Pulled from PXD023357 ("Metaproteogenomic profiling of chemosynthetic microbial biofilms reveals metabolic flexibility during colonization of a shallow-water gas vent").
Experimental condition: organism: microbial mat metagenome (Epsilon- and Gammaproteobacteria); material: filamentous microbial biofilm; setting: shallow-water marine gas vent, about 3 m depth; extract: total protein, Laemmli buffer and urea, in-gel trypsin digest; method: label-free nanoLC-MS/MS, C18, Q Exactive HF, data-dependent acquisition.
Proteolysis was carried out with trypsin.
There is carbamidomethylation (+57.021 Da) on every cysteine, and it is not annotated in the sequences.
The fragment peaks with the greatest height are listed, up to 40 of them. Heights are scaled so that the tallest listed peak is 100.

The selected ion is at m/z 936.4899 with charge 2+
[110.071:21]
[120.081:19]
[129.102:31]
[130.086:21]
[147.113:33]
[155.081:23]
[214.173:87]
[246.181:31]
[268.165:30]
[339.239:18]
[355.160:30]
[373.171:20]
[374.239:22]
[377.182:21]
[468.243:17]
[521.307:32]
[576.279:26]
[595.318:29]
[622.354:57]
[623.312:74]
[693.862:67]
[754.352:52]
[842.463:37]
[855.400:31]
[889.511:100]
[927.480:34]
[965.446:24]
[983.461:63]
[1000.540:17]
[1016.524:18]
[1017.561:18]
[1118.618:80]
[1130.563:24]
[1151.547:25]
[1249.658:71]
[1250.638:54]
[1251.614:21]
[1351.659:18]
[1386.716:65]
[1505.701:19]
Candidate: AAETLHMTQPAVTFQVK [very high]
PTMs: none
Elemental formula: C83H134N22O25S
Calculated mass: 1870.9611 Da
Share of listed intensity explained: 78%
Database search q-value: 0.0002
Measured neutral mass: 1870.965 Da
Marked peaks: 110.071 immonium H, 120.081 immonium F, 129.102 y1-H2O, 130.086 y1-NH3, 147.113 y1, 246.181 y2, 355.160 b4-H2O, 373.171 b4, 374.239 y3, 377.182 int TFQ, 468.243 b5-H2O, 521.307 y4, 576.279 b11^2, 595.318 a6, 622.354 y5, 623.312 b6, 693.862 y12^2, 754.352 b7, 855.400 b8, 889.511 y8, 927.480 prec-H2O^2, 965.446 b9-H2O, 983.461 b9, 1000.540 y9-NH3, 1017.561 y9, 1118.618 y10, 1151.547 b11, 1249.658 y11, 1351.659 b13, 1386.716 y12
Probable co-eluting peptide: GPLVM(+15.99)EVNSSPGLEGIEK (2+), giving 155.081 b2, 268.165 b3, 842.463 y8, 1016.524 y10, 1130.563 y11